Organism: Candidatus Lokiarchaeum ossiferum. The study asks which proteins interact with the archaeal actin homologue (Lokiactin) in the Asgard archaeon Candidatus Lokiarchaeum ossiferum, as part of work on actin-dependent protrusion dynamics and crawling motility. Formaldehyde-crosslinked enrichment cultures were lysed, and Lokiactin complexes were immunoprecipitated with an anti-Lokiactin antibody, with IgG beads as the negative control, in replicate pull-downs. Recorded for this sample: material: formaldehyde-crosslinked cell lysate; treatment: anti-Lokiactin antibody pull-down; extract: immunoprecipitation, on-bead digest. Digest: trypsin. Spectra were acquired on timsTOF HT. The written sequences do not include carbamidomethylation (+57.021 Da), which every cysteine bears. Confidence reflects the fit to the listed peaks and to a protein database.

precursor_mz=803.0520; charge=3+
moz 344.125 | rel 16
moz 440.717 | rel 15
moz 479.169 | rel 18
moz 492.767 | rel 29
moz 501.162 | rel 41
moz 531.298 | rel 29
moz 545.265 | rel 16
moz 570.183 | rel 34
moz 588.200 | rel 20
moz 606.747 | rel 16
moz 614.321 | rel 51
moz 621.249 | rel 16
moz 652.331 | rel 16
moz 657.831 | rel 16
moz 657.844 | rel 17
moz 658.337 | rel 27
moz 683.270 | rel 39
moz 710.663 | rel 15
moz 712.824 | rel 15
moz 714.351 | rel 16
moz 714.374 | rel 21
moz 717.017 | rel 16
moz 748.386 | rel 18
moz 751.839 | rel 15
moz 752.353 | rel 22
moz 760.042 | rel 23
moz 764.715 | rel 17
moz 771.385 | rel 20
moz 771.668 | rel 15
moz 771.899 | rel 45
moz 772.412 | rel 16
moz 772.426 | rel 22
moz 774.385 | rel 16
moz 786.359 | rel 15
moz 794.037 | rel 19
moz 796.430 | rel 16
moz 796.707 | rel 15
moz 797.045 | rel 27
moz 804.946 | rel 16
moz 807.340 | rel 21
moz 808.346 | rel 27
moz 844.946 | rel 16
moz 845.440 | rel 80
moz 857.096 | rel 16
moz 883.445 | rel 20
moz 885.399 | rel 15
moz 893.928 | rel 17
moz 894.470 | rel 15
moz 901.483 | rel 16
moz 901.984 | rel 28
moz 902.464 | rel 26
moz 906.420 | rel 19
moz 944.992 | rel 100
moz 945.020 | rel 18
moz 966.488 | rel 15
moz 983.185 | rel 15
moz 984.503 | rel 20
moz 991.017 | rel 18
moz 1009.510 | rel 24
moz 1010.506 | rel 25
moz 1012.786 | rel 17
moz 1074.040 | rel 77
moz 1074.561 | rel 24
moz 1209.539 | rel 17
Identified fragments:
* 531.298 = y4
* 772.426 = y6
* 984.503 = y8
* 492.767 = y8++
* 614.321 = y10++
* 657.831 = y11++
* 714.374 = y12++
* 771.385 = y13++
* 844.946 = y14++
* 901.483 = y15++
* 944.992 = y16++
* 1009.510 = y17++
* 1074.040 = y18++
* 760.042 = y19+++
* 966.488 = y8-H2O
* 501.162 = b4-H2O
* 588.200 = b5-H2O
* 751.839 = b13-H2O++
* 797.045 = parent-H2O+++
* 901.984 = y15++ isotope
Peptide candidates:
* EMEESLFNLSKDPDLQNLER [confident, 99%]
PTMs: none
Elemental formula: C102H163N27O38S
Monoisotopic mass: 2406.1373 Da
Precursor error: -1.3 ppm
Backbone bonds with an ion: 13 of 19
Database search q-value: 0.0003
Protein match: Uncharacterized protein (NEF87_004556, A0ABY6I0C3)
Precursor neutral mass: 2406.134 Da